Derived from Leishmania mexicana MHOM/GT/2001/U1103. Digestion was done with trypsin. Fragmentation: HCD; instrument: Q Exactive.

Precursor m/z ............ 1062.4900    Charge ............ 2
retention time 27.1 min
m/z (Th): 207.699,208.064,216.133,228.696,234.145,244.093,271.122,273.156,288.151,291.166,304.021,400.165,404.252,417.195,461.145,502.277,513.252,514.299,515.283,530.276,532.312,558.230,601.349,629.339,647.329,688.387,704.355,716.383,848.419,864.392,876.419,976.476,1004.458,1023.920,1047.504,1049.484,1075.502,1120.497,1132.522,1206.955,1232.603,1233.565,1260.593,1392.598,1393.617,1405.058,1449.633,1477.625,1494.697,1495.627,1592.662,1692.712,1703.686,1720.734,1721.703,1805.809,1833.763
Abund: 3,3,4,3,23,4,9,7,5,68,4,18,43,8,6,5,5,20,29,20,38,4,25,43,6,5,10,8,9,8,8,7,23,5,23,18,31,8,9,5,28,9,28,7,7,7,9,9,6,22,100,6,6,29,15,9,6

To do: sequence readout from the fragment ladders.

A precursor at m/z 1062.4900 with charge 2+ means a neutral mass of 2122.965 Da.

Starting from water plus a proton (19.018), the y series reads from the C-terminus:
y2 234.145: +215.127 = a mass that would fit K + S
y3 291.166: +57.021 = G
y4 404.252: +113.086 = L/I
y5 532.312: +128.060 = Q
y6 647.329: +115.017 = possibly D
y7 704.355: +57.026 = G
y8 864.392: +160.037 = C(+57.02)
y10 1049.484: +185.092 = a mass that would fit A + N, or G + Q
y ion 1495.627: +446.143 = a stretch of undetermined residues
Whole peptide (MH+) minus the last y ion: 628.35 = a stretch of undetermined residues

Reading from the N-terminal end, the b series starts at a proton (1.007):
b2 288.151: +287.144 = a mass that would fit M + R, or T + W
b3 417.195: +129.044 = E
b4 530.276: +113.081 = L/I
b5 629.339: +99.063 = V
b6 716.383: +87.044 = S
b7 876.419: +160.036 = C(+57.02)
b9 1075.502: +199.083 = a mass that would fit A + Q
b10 1132.522: +57.020 = G
b11 1260.593: +128.071 = Q
b ion 1592.662: +332.069 = a stretch of undetermined residues
b ion 1720.734: +128.072 = Q

These singly charged ions give only part of the sequence: {287.144}ELVSC[+57.0215]{199.083}GQC[+57.0215]G{115.017}QLG{215.127}. I and L are not distinguished.

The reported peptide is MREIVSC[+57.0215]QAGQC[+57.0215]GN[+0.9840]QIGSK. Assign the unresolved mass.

Gap 287.144 -> MR (287.142)
Gap 199.083 -> QA (199.096)
Gap 115.017 -> N[+0.9840] (115.027)
Gap 215.127 -> SK (215.127)
Total: 2122.956 Da calculated, 2122.965 Da from the precursor.

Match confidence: almost certain
Interpreted peaks: 216.13 is y2-18, 234.15 is y2, 244.09 is internal N[+0.9840]Q, 271.12 is b2-17, 273.16 is y3-18, 288.15 is b2, 291.17 is y3, 400.17 is b3-17, 404.25 is y4, 417.20 is b3, 461.15 is internal QC[+57.0215]GN[+0.9840], 502.28 is a4, 513.25 is b4-17, 514.30 is y5-18, 515.28 is y5-17, 530.28 is b4, 532.31 is y5, 601.35 is a5, 629.34 is b5, 647.33 is y6, 704.36 is y7, 716.38 is b6, 864.39 is y8, 876.42 is b7, 976.48 is a8, 1004.46 is b8, 1047.50 is a9, 1049.48 is y10, 1075.50 is b9, 1120.50 is y11, 1132.52 is b10, 1260.59 is b11, 1449.63 is a13, 1477.63 is b13, 1495.63 is y14, 1592.66 is b14, 1703.69 is b15-17, 1720.73 is b15